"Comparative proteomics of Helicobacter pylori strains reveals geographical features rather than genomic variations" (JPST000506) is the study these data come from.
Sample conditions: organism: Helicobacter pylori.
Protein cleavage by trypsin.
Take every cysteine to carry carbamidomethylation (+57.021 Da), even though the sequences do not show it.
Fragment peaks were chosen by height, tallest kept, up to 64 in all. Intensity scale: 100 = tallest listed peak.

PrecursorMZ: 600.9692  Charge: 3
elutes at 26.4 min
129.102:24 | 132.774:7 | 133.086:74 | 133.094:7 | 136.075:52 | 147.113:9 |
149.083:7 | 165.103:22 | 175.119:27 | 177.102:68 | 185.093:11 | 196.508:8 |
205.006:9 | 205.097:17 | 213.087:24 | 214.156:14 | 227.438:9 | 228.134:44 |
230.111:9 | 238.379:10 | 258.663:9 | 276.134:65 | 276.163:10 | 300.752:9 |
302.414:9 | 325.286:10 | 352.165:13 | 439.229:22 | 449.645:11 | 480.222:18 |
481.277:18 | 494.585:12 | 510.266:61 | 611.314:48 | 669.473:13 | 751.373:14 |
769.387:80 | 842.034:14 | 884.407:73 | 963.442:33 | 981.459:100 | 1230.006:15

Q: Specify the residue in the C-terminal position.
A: Arginine, i.e. R.

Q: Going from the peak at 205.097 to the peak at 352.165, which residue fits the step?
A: Between the peaks lies a gap of 147.068, matching phenylalanine (F), for which the residue mass is 147.068.

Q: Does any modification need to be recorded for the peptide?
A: No, there is none to report.

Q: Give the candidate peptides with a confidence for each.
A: GFFQVQLPDGTTAYTR
Confidence: near certain

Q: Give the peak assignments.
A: 175.119: y1+; 276.163: y2+; 439.229: y3+; 510.266: y4+; 611.314: y5+; 769.387: y7+; 884.407: y8+; 981.459: y9+; 205.097: b2+; 352.165: b3+; 480.222: b4+; 751.373: y7-H2O+; 963.442: y9-H2O+; 177.102: a2+; 185.093: internal PD-CO; 213.087: internal PD; 228.134: internal QV; 276.134: internal FQ; 136.075: immonium Y

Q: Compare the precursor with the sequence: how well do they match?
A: Theoretical m/z = 600.9687, thus error = +0.8 ppm.

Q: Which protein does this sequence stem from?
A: Flagellar basal-body rod protein FlgG (flgG, A0A3G5AM91, Helicobacter pylori), residues 101 to 116; it is shared, with other genes numbering 2.

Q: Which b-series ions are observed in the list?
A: b2, b3 and b4.